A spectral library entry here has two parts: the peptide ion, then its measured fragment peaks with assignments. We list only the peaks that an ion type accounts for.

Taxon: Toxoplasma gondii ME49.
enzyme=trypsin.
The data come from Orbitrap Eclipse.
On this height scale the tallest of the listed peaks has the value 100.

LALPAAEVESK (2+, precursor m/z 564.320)
84.044 4 Imm-E-H2O
84.081 5 Imm-K-NH3
86.096 32 Imm-L/I
102.054 5 Imm-E
129.102 14 y1-H2O
141.103 5 internal-PA-CO
143.081 4 internal-AA
147.113 7 y1
157.133 16 a2
169.096 6 internal-PA
185.128 47 b2
234.144 11 y2
240.135 6 internal-PAA
298.212 6 b3
369.177 9 internal-PAAE
415.717 69 y8 2+
462.256 6 y4
468.243 8 internal-PAAEV
472.259 8 y9 2+
591.301 5 y5
597.288 10 internal-PAAEVE
662.338 20 y6
733.373 23 y7
812.410 6 y8-H2O
830.425 100 y8
943.506 10 y9
Chance of being right: 0.99